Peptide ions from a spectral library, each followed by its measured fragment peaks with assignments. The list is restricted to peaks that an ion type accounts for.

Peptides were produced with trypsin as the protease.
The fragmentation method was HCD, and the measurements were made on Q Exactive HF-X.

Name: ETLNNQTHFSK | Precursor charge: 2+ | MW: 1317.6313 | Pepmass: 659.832
129.104:100.0 y1-H2O+,
975.478:92.3 y8+,
234.148:88.1 y2+,
651.326:77.8 prec-NH3++,
147.115:71.5 y1+,
213.090:65.2 b2-H2O+,
545.286:60.6 y9++ 13C,
381.217:57.3 y3+,
619.327:56.9 y5+,
861.433:55.3 y7+,
650.826:54.6 prec-H2O++,
544.787:50.3 y9++,
231.100:49.4 b2+,
488.238:47.3 y8++,
518.282:40.4 y4+,
1088.566:35.8 y9+,
326.179:32.5 b3-H2O+,
101.073:30.6 immonium Q,
130.088:29.5 y1-NH3+,
479.733:25.8 y8-NH3++,
203.106:23.6 a2+,
958.460:23.6 y8-NH3+,
102.057:23.5 a1+,
110.073:22.4 immonium H,
747.395:22.0 y6+,
536.270:21.4 y9-NH3++
ID confidence: 0.99

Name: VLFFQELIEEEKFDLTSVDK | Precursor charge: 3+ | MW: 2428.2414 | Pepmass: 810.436
185.167:100.0 a2+,
213.163:65.3 b2+,
120.083:53.7 immonium F,
1109.068:42.9 y18++,
1035.532:31.7 y17++,
267.153:23.1 FF-CO internal,
961.997:18.7 y16++,
953.483:17.5 y16-NH3++,
897.965:16.7 y15++,
360.234:16.2 b3+,
833.446:14.8 y14++,
777.404:14.1 y7+,
147.115:13.5 y1+,
1439.704:12.7 y12+,
262.143:12.6 y2+,
233.168:10.4 LF-CO internal,
448.247:9.9 y4+,
129.104:9.5 y1-H2O+,
924.477:9.4 y8+,
776.907:9.4 y13++,
276.137:9.0 FQ internal,
662.382:8.9 y6+,
1552.785:8.8 y13+,
295.146:8.8 FF internal,
1181.620:8.7 y10+,
1310.650:8.3 y11+,
644.380:8.1 y6-H2O+,
552.252:7.6 FFQE internal,
405.180:7.6 FQE internal,
549.296:7.3 y5+,
101.073:7.2 immonium Q,
720.353:7.0 y12++,
531.293:6.5 y5-H2O+,
1052.564:6.2 y9+,
371.197:6.0 QEL internal,
518.268:6.0 FQEL internal,
261.163:5.7 LF internal
ID confidence: 0.99